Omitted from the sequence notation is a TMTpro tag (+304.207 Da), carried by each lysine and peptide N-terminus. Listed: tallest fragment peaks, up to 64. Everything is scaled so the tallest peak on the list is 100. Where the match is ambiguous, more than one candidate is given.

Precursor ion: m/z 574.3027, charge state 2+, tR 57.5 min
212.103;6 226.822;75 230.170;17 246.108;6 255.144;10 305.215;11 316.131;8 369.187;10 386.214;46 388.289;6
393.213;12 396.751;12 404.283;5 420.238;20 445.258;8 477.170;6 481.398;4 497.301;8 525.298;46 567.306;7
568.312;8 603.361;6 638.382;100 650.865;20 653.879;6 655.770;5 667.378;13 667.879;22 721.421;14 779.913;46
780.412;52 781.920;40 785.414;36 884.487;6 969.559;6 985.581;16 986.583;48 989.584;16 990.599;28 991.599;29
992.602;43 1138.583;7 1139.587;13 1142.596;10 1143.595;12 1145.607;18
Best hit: GYLM(ox)VSAS
Probability: 0.95
Modifications: oxidation on M4
Molecular formula: C44[13C]7H83N9[15N]2O16S
Calculated mass: 1146.5916 Da
Precursor mass error: -0.6 ppm
Cleavages seen: 4 of 7
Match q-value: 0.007
Assigned peaks:
- 525.30: b2
- 638.38: b3
- 785.41: b4
- 884.49: b5
- 246.11: y3-H2O
- 721.42: b4-CH4SO
- 497.30: a2
- 305.22: whole tag

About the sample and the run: Enzyme used for proteolysis: trypsin. Mass spectrometer: Orbitrap Fusion Lumos.